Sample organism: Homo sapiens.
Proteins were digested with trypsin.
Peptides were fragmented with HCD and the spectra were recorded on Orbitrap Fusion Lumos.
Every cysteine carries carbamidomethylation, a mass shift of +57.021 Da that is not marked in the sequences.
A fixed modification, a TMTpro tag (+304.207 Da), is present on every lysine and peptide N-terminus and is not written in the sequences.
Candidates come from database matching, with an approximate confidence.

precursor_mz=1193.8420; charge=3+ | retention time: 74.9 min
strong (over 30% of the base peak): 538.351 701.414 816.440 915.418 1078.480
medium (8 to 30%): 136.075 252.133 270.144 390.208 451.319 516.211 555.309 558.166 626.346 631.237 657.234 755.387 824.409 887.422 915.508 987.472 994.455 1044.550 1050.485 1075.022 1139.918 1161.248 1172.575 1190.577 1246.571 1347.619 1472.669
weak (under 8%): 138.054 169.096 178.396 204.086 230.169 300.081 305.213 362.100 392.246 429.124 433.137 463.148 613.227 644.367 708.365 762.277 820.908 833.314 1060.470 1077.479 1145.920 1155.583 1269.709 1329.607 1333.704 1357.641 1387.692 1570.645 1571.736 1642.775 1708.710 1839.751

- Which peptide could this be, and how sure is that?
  {"SYAECYPATMDDMAVDS[Phospho]DEEVDYSK": "99%"}

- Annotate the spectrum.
  451.32 = y(1), 538.35 = y(2), 701.41 = y(3), 816.44 = y(4), 915.51 = y(5), 1044.55 = y(6), 1570.65 = y(10), 392.25 = b(1), 555.31 = b(2), 626.35 = b(3), 755.39 = b(4), 915.42 = b(5), 1078.48 = b(6), 1246.57 = b(8), 1347.62 = b(9), 1708.71 = b(12), 1839.75 = b(13), 1155.58 = y(7)-18, 1357.64 = y(9)-98, 1472.67 = y(10)-98, 1571.74 = y(11)-98, 1642.78 = y(12)-98, 1060.47 = b(6)-18, 1329.61 = b(9)-18, 887.42 = a(5), 1050.49 = a(6), 169.10 = int PA, 252.13 = int PAT-18, 270.14 = int PAT, 362.10 = int MDD, 433.14 = int DDMA, 463.15 = int TMDD, 516.21 = int PATMD, 631.24 = int PATMDD, 136.08 = Y immonium, 305.21 = tag ion

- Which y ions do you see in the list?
  y1, y2, y3, y4, y5, y6 and y10.

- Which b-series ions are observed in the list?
  b1, b2, b3, b4, b5, b6, b8, b9, b12 and b13.